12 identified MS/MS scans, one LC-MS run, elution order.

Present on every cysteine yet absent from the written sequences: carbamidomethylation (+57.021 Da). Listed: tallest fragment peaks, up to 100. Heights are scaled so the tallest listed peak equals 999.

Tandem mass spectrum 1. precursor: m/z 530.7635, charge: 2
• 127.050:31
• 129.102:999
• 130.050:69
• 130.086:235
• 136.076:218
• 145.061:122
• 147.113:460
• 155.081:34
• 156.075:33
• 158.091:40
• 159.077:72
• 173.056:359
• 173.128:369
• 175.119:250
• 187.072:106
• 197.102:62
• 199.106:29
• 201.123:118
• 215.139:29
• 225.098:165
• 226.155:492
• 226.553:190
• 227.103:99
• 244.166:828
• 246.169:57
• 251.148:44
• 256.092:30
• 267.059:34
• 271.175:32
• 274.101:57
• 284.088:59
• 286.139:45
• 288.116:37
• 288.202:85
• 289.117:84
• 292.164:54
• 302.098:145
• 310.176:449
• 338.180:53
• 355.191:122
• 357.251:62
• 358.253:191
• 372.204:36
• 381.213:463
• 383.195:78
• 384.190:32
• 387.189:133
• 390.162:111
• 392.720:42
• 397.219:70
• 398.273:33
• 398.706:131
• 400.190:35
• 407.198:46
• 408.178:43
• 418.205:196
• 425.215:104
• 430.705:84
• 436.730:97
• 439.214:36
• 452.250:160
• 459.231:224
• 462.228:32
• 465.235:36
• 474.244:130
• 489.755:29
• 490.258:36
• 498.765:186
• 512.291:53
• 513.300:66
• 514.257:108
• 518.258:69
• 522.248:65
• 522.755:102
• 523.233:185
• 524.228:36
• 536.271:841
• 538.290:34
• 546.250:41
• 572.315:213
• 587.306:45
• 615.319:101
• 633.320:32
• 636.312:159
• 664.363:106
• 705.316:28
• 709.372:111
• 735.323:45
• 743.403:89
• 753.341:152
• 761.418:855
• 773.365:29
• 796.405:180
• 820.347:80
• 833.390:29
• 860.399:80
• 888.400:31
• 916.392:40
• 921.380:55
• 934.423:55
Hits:
1) SLSHISNM[+15.9949]R, 0.90
Annotation: {"175.119": "y1", "523.233": "y4", "636.312": "y5", "773.365": "y6", "387.189": "y6(2+)", "860.399": "y7", "430.705": "y7(2+)", "201.123": "b2", "425.215": "b4", "538.290": "b5", "158.091": "y1-17", "459.231": "y4-64", "572.315": "y5-64", "709.372": "y6-64", "355.191": "y6-64(2+)", "796.405": "y7-64", "398.706": "y7-64(2+)", "407.198": "b4-18", "173.128": "a2", "397.219": "a4", "498.765": "precursor-64(2+)", "522.248": "precursor-17(2+)"}

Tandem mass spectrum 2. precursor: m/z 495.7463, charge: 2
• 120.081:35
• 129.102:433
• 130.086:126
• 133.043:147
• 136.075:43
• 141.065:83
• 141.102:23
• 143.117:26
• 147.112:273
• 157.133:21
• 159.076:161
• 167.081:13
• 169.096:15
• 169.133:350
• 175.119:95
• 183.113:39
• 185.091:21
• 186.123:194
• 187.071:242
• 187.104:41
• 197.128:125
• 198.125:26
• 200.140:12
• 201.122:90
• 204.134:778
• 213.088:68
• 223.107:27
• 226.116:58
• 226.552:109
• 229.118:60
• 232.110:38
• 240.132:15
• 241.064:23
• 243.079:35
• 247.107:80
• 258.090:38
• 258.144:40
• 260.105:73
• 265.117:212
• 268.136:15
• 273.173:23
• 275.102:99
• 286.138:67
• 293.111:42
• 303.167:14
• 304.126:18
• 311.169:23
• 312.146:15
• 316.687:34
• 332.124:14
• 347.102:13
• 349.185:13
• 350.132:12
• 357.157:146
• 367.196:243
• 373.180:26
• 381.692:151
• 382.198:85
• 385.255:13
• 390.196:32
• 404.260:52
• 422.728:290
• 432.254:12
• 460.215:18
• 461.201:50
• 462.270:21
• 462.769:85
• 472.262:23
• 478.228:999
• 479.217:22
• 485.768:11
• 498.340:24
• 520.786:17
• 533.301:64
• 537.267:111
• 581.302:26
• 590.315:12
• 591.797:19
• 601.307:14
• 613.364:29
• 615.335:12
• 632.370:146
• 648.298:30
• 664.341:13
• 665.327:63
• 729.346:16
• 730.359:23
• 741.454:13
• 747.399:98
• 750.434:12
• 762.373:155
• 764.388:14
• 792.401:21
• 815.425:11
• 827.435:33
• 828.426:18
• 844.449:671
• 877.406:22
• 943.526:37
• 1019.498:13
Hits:
1) IDPQFGGEK, 0.90
Annotation: {"147.112": "y1", "390.196": "y4", "537.267": "y5", "665.327": "y6", "762.373": "y7", "381.692": "y7(2+)", "877.406": "y8", "229.118": "b2", "601.307": "b5", "129.102": "y1-18", "130.086": "y1-17", "258.144": "y2-18", "648.298": "y6-17", "373.180": "y7-17(2+)", "201.122": "a2", "120.081": "Imm-F"}
Further peaks fit a co-eluting peptide: GEVCPVPDVETKR, charge 3, m/z 495.92; its peaks: y1 175.119, b2 187.071, b3 286.138, y3 404.260, y4 533.301, y5 632.370, y6 747.399, y7 844.449, y8 943.526

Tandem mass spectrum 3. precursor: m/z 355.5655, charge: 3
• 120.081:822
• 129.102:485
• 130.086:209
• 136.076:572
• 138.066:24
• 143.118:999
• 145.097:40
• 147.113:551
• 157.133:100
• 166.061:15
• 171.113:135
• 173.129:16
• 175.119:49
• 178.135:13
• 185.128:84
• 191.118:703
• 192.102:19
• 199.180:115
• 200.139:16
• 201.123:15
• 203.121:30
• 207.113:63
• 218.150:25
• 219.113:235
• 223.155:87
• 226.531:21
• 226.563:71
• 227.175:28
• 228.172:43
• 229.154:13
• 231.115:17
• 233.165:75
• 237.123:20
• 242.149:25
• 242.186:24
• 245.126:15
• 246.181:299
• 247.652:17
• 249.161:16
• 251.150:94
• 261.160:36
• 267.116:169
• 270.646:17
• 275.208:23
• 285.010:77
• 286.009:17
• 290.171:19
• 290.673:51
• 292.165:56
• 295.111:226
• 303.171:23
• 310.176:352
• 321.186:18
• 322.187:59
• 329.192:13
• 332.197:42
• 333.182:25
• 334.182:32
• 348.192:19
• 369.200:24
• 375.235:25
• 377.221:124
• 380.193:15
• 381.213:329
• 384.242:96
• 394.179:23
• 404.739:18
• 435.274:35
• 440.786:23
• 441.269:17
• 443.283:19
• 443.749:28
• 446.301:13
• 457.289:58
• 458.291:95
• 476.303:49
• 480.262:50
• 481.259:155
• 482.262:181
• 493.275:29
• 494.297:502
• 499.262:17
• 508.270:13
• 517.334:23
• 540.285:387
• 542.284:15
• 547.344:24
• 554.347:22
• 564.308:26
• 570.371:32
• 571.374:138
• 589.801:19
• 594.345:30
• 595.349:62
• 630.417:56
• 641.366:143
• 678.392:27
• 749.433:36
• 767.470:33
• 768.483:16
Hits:
1) IALHIELKK, 0.90
Annotation: {"147.113": "y1", "275.208": "y2", "517.334": "y4", "630.417": "y5", "767.470": "y6", "384.242": "y6(2+)", "440.786": "y7(2+)", "476.303": "y8(2+)", "185.128": "b2", "435.274": "b4", "129.102": "y1-18", "130.086": "y1-17", "375.235": "y6-18(2+)", "157.133": "a2"}

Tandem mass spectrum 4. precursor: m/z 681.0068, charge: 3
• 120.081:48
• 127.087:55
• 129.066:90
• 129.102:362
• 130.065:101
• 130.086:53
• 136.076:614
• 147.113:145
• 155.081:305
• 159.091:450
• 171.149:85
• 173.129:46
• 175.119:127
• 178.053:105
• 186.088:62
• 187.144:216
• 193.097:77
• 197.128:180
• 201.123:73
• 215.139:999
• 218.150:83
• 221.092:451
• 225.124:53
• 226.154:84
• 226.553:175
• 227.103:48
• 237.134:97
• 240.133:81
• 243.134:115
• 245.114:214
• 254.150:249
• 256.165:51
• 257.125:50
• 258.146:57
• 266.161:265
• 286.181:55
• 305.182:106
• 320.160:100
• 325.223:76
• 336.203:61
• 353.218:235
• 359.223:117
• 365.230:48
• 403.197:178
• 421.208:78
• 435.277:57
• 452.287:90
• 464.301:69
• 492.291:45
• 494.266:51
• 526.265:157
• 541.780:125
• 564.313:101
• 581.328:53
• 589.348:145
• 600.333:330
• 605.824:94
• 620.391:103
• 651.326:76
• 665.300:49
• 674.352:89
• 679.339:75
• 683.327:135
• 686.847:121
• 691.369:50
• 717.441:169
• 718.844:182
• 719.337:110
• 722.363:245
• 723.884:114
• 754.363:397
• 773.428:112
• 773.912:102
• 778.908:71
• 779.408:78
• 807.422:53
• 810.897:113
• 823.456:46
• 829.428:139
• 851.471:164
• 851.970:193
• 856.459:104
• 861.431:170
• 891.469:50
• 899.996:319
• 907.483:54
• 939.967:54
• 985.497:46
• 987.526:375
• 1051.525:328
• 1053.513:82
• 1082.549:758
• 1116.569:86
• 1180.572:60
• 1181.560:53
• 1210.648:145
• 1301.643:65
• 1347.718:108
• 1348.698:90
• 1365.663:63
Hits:
1) YGVTIAAGQEPM[+15.9949]KDEIFR, 0.99
Annotation: {"175.119": "y1", "564.313": "y4", "679.339": "y5", "1051.525": "y8", "526.265": "y8(2+)", "1180.572": "y9", "683.327": "y11(2+)", "718.844": "y12(2+)", "754.363": "y13(2+)", "810.897": "y14(2+)", "221.092": "b2", "320.160": "b3", "421.208": "b4", "987.526": "y8-64", "494.266": "y8-64(2+)", "1116.569": "y9-64", "1301.643": "y11-64", "651.326": "y11-64(2+)", "686.847": "y12-64(2+)", "722.363": "y13-64(2+)", "778.908": "y14-64(2+)", "403.197": "b4-18", "193.097": "a2", "240.133": "int. GVT-18", "256.165": "int. IAA", "257.125": "int. AGQ", "258.146": "int. GVT", "120.081": "Imm-F", "136.076": "Imm-Y", "779.408": "y14-64(2+) isotope"}
Further peaks fit a co-eluting peptide: EIPGVVVHKPEGAFYLSAK, charge 3, m/z 681.04; its peaks: y1 147.113, y2 218.150, b2 243.134, y3 305.182, y5 581.328, y8 856.459, y9 985.497, y10 1082.549, y11 1210.648

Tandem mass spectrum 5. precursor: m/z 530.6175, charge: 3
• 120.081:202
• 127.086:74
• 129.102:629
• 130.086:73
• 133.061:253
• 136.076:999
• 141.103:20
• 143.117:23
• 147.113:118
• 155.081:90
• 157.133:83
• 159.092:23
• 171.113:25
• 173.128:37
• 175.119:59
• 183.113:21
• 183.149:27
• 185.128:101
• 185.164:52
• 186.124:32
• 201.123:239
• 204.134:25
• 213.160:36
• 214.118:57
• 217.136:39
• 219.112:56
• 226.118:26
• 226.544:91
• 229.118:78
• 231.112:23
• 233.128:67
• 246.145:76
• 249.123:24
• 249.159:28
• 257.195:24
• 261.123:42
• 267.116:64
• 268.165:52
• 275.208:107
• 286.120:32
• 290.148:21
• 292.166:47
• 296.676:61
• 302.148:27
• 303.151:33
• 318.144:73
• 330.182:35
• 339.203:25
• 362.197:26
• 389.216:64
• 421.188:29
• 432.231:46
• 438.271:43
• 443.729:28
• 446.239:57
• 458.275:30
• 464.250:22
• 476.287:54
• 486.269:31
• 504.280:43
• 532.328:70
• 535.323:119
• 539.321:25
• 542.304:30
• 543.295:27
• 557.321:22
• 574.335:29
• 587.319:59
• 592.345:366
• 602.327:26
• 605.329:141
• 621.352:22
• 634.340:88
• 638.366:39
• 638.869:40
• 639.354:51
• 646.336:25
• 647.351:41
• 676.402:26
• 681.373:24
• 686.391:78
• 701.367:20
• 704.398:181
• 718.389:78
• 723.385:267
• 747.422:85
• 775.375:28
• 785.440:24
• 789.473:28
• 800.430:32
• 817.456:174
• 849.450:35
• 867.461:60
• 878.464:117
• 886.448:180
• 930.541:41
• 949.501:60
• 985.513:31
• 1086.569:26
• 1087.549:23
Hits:
1) DLKFTVYMGPYKK, 0.99
Annotation: {"147.113": "y1", "275.208": "y2", "438.271": "y3", "535.323": "y4", "268.165": "y4(2+)", "592.345": "y5", "296.676": "y5(2+)", "723.385": "y6", "362.197": "y6(2+)", "886.448": "y7", "443.729": "y7(2+)", "985.513": "y8", "1086.569": "y9", "681.373": "y11(2+)", "229.118": "b2", "504.280": "b4", "605.329": "b5", "704.398": "b6", "867.461": "b7", "129.102": "y1-18", "130.086": "y1-17", "257.195": "y2-18", "339.203": "b3-18", "486.269": "b4-18", "587.319": "b5-18", "686.391": "b6-18", "849.450": "b7-18", "201.123": "a2", "476.287": "a4", "676.402": "a6", "127.086": "int. GP-28", "155.081": "int. GP", "231.112": "int. FT-18", "233.128": "int. PY-28", "249.123": "int. FT", "261.123": "int. PY", "286.120": "int. MGP", "292.166": "int. YK", "318.144": "int. GPY", "389.216": "int. PYK", "446.239": "int. GPYK", "120.081": "Imm-F", "136.076": "Imm-Y"}

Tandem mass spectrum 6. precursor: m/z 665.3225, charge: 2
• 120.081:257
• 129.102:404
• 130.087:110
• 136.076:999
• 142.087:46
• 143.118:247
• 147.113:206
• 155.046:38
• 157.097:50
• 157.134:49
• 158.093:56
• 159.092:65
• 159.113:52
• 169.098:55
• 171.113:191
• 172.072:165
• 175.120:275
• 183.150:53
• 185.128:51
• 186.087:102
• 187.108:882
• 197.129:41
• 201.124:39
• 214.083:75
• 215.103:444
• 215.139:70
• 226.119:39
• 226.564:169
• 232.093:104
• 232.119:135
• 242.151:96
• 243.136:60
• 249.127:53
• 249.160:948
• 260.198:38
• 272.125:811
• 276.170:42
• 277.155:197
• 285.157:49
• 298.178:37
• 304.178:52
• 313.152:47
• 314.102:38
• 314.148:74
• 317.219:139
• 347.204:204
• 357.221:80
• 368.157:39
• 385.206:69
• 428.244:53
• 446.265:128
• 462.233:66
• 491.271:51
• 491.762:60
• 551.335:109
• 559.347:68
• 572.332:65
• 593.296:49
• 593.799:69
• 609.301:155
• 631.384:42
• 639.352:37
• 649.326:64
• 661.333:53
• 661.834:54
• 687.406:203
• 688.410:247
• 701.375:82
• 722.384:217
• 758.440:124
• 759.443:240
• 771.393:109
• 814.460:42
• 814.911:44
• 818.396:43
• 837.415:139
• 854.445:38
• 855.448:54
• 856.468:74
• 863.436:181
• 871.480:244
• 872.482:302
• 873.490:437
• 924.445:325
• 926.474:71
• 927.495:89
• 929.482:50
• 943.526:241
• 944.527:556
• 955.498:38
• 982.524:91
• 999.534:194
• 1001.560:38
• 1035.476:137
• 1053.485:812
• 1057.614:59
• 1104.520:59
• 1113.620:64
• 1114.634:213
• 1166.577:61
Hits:
1) YIESDLFDATR, 0.99
Annotation: {"175.120": "y1", "276.170": "y2", "347.204": "y3", "462.233": "y4", "609.301": "y5", "722.384": "y6", "837.415": "y7", "924.445": "y8", "1053.485": "y9", "1166.577": "y10", "277.155": "b2", "158.093": "y1-17", "1035.476": "y9-18", "249.160": "a2", "120.081": "Imm-F", "136.076": "Imm-Y"}
Further peaks fit a co-eluting peptide: DVGLANAGAIEGLK, charge 2, m/z 664.36; its peaks: y1 147.113, b2 215.103, y2 260.198, b3 272.125, y3 317.219, b4 385.206, y4 446.265, y5 559.347, y7 687.406, y8 758.440, y9 872.482, y10 943.526

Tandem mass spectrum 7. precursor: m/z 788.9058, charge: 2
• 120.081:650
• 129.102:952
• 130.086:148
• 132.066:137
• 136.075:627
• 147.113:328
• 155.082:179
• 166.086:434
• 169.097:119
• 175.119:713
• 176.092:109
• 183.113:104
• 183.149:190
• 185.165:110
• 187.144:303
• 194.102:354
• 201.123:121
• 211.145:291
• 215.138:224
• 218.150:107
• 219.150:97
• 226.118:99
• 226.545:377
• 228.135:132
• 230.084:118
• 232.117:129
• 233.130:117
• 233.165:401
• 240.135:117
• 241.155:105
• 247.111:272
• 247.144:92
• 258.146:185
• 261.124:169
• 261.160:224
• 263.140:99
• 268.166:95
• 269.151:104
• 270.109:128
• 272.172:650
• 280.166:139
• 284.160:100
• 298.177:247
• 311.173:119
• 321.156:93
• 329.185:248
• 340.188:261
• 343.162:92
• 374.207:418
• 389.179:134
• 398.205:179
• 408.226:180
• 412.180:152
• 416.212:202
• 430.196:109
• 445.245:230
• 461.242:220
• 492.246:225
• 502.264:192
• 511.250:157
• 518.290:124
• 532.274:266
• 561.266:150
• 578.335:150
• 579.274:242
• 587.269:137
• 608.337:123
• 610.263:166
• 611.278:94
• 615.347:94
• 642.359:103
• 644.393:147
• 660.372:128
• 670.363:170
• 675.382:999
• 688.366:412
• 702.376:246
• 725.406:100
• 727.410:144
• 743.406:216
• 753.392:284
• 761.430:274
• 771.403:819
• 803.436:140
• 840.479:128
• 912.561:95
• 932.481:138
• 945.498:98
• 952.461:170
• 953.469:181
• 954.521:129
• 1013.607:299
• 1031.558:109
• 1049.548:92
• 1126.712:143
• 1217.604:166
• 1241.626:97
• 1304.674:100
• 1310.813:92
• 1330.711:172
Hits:
1) VM[+15.9949]LGDIEWVSGQVK, 0.90
Annotation: {"147.113": "y1", "518.290": "y5", "803.436": "y7", "932.481": "y8", "1217.604": "y11", "1330.711": "y12", "247.111": "b2", "129.102": "y1-18", "130.086": "y1-17", "183.113": "b2-64"}

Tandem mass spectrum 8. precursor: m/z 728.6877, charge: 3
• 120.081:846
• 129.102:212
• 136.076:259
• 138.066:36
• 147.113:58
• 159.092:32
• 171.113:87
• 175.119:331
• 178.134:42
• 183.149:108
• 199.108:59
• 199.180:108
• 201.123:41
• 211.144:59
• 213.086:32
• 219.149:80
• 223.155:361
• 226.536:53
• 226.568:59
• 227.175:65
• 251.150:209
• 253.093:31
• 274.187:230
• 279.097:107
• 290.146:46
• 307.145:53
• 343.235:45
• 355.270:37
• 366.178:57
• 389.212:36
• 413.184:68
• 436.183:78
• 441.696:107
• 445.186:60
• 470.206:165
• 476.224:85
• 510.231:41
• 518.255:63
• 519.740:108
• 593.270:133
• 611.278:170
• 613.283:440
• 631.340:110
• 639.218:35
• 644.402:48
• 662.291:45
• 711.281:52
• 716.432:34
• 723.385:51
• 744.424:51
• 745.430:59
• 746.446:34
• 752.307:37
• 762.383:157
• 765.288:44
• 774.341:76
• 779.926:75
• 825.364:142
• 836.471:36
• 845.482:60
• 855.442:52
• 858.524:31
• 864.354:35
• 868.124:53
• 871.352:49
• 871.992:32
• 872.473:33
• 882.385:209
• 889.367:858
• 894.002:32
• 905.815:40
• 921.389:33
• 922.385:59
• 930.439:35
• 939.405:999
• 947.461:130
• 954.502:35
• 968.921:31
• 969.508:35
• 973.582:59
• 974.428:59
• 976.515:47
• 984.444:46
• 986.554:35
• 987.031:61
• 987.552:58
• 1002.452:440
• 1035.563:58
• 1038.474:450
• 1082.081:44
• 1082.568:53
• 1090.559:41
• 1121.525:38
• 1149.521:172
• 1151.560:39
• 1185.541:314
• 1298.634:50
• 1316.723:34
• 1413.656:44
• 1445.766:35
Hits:
1) KLIFDVEMNM[+15.9949]GQMLEDVR, 0.99
Annotation: {"175.119": "y1", "274.187": "y2", "389.212": "y3", "518.255": "y4", "631.340": "y5", "762.383": "y6", "947.461": "y8", "355.270": "b3", "716.432": "b6", "845.482": "b7", "976.515": "b8", "1090.559": "b9", "930.439": "y8-17", "120.081": "Imm-F"}

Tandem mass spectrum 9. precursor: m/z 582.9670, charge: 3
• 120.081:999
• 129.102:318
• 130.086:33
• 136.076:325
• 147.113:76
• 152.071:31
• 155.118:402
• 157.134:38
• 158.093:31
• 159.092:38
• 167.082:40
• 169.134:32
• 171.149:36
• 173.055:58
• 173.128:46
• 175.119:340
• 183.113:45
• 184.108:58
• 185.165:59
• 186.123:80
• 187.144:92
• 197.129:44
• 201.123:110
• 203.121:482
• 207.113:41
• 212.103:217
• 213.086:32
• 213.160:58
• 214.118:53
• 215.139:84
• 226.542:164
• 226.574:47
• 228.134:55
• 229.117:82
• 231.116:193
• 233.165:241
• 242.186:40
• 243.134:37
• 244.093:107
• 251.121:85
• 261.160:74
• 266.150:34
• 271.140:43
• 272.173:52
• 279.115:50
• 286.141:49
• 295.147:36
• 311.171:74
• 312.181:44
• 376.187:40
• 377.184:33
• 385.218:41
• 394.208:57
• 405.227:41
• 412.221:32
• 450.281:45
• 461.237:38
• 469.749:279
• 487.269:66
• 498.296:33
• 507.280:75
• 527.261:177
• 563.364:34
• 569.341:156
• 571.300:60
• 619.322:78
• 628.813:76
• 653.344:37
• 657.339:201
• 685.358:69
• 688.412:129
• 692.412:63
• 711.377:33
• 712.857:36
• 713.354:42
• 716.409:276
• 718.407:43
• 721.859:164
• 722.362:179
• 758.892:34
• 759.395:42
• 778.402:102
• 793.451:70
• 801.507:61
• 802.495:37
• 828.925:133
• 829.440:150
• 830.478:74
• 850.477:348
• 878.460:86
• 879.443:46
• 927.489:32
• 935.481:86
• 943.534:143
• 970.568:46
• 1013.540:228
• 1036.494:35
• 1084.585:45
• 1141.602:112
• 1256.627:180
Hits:
1) VMFLDGAYGTELFKR, 0.99
Annotation: {"175.119": "y1", "450.281": "y3", "563.364": "y4", "692.412": "y5", "793.451": "y6", "850.477": "y7", "1013.540": "y8", "507.280": "y8(2+)", "1084.585": "y9", "1141.602": "y10", "571.300": "y10(2+)", "1256.627": "y11", "628.813": "y11(2+)", "685.358": "y12(2+)", "758.892": "y13(2+)", "231.116": "b2", "158.093": "y1-17", "203.121": "a2", "244.093": "int. DGA", "286.141": "int. LDG", "376.187": "int. FLD", "120.081": "Imm-F", "136.076": "Imm-Y", "759.395": "y13(2+) isotope"}

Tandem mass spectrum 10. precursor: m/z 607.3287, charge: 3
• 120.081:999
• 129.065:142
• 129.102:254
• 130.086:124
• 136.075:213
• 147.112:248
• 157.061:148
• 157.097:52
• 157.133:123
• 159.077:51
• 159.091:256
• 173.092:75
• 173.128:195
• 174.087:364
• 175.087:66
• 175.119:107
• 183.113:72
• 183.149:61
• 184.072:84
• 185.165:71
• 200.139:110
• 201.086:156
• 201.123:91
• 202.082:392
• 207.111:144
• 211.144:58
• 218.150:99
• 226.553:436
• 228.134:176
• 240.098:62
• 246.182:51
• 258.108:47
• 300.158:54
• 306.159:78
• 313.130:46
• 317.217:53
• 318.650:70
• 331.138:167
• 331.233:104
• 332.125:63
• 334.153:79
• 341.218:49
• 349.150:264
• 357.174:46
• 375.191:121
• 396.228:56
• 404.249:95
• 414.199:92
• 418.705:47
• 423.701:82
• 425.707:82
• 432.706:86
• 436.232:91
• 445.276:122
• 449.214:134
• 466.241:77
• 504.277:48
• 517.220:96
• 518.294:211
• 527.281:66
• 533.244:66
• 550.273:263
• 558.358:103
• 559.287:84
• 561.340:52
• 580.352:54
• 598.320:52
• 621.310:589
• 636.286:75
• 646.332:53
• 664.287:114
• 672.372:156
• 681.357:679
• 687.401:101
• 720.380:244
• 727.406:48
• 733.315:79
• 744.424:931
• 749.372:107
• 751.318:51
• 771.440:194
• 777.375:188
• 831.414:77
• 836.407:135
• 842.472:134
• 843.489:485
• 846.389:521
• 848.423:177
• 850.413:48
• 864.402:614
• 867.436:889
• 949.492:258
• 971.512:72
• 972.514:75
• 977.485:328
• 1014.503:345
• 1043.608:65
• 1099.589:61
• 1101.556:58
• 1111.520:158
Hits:
1) MNRDFLSIVGELNLAK, 0.99
Annotation: {"147.112": "y1", "218.150": "y2", "331.233": "y3", "445.276": "y4", "558.358": "y5", "687.401": "y6", "744.424": "y7", "843.489": "y8", "1043.608": "y10", "517.220": "b4", "664.287": "b5", "777.375": "b6", "864.402": "b7", "432.706": "b7(2+)", "977.485": "b8", "129.102": "y1-18", "130.086": "y1-17", "200.139": "y2-18", "201.123": "y2-17", "846.389": "b7-18", "423.701": "b7-18(2+)", "636.286": "a5", "749.372": "a6", "836.407": "a7", "949.492": "a8", "300.158": "int. GEL", "341.218": "int. LNL", "357.174": "int. ELN", "414.199": "int. GELN", "533.244": "int. NRDF", "120.081": "Imm-F"}
Further peaks fit a co-eluting peptide: YPGIQLVAEQVANFNR, charge 3, m/z 606.99; its peaks: y1 175.119, y3 436.232, y4 550.273, b5 559.287, y5 621.310, b6 672.372, y6 720.380, b7 771.440, b8 842.472, b9 971.512

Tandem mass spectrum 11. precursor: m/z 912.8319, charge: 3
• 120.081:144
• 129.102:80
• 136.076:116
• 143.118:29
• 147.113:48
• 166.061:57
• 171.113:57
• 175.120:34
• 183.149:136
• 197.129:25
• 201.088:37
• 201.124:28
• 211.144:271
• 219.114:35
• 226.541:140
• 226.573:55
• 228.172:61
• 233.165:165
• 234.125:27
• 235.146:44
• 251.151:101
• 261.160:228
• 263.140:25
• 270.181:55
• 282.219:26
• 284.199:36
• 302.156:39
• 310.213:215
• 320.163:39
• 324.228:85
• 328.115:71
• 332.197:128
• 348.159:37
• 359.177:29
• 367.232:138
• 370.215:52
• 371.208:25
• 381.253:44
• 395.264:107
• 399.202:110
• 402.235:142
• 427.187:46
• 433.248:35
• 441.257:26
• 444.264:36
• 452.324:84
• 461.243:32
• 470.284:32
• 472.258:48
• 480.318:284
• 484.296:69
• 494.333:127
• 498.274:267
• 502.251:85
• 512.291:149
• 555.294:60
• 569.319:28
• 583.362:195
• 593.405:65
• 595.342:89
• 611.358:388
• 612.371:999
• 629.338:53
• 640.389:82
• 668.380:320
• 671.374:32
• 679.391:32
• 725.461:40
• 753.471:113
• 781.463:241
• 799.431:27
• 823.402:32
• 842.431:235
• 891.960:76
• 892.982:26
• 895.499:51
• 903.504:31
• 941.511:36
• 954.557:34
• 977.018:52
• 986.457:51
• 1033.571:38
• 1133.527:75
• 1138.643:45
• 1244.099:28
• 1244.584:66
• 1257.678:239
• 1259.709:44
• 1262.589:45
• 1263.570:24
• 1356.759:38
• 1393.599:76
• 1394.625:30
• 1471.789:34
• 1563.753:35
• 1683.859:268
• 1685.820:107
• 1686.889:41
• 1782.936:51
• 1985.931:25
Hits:
1) IFAEPLLAVVPDDVPESTEANRLLK, 0.99
Annotation: {"147.113": "y1", "1257.678": "y11", "629.338": "y11(2+)", "1356.759": "y12", "1471.789": "y13", "1683.859": "y15", "842.431": "y15(2+)", "1782.936": "y16", "891.960": "y16(2+)", "941.511": "y17(2+)", "977.018": "y18(2+)", "1033.571": "y19(2+)", "1138.643": "y21(2+)", "261.160": "b2", "332.197": "b3", "461.243": "b4", "671.374": "b6", "954.557": "b9", "129.102": "y1-18", "233.165": "a2", "270.181": "int. AVV", "284.199": "int. LAV", "324.228": "int. PLL", "328.115": "int. PDD", "367.232": "int. AVVP", "395.264": "int. PLLA", "494.333": "int. PLLAV", "593.405": "int. PLLAVV", "120.081": "Imm-F"}
Further peaks fit a co-eluting peptide: YVGIMEFYGDTEFVR, charge 2, m/z 913.43; its peaks: y1 175.120, b2 263.140, b3 320.163, b4 433.248, y8 986.457, y9 1133.527

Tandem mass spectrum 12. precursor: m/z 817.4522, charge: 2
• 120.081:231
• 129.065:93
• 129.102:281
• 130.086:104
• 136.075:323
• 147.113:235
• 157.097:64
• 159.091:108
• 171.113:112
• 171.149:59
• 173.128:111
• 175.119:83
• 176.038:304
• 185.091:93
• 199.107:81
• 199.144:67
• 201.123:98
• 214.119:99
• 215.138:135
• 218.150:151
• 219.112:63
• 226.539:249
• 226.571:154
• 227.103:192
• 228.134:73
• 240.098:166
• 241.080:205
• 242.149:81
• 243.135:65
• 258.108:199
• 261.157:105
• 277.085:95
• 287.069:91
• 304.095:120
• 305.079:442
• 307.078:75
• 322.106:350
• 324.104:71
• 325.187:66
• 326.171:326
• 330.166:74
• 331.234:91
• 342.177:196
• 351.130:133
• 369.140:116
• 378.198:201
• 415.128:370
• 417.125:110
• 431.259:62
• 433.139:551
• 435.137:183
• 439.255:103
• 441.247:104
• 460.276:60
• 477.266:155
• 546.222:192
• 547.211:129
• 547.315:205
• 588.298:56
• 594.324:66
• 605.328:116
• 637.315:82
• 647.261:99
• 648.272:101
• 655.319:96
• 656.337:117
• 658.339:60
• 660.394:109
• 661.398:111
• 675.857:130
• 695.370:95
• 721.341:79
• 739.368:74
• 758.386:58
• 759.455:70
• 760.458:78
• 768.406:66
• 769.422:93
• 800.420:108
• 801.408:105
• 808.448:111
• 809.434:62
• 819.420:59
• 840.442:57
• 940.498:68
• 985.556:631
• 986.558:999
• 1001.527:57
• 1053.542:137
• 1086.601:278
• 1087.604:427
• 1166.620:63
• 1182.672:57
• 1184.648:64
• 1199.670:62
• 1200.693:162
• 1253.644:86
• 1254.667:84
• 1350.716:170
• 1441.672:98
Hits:
1) IGIPSLNMLTYGINK, 0.90
Annotation: {"147.113": "y1", "261.157": "y2", "431.259": "y4", "594.324": "y5", "695.370": "y6", "808.448": "y7", "1053.542": "y9", "1166.620": "y10", "1253.644": "y11", "1350.716": "y12", "675.857": "y12(2+)", "171.113": "b2", "129.102": "y1-18", "130.086": "y1-17", "809.434": "b8-17", "136.075": "Imm-Y"}

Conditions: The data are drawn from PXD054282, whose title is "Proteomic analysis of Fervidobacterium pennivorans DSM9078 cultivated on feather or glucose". Derived from Fervidobacterium pennivorans DSM 9078. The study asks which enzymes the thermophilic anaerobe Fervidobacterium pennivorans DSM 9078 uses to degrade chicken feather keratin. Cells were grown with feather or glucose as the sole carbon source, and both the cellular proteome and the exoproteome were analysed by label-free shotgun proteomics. Conditions of this sample: strain: DSM 9078; genome: CP003260. Enzyme used for proteolysis: trypsin. The mass spectrometer used for acquisition was Orbitrap Exploris 480.